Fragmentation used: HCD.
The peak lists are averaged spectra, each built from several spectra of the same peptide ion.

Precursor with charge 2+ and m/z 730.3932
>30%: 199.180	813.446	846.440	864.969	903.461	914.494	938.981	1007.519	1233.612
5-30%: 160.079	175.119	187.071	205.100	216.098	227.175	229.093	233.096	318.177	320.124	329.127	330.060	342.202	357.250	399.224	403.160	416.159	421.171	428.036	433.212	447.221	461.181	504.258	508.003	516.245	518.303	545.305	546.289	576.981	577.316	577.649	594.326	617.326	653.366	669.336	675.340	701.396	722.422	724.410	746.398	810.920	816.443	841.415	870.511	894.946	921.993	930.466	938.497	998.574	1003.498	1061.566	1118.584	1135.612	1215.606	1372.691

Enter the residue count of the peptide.
It has 14 residues.

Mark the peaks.
318.177 y3; 447.221 y4; 617.326 y6; 813.446 y8; 1061.566 y10; 1118.584 y11; 1233.612 y12; 227.175 b2; 342.202 b3; 399.224 b4; 546.289 b5; 914.494 b9; 1215.606 y12-H2O; 199.180 a2; 518.303 a5; 320.124 int(DGF); 421.171 int(DGFT); 433.212 int(IDGF)

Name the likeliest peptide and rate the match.
IIDGFTPVAVEGNK [secure, 99%]

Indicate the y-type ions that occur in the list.
y3, y4, y6, y8, y10, y11 and y12.

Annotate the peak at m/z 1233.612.
The peak at m/z 1233.612 belongs to y12, i.e. the last 12 residues (DGFTPVAVEGNK), charge 1+.

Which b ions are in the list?
b2, b3, b4, b5 and b9.

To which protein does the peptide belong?
NAD-dependent dihydropyrimidine dehydrogenase subunit PreT (preT, P76440), residues 308 to 321.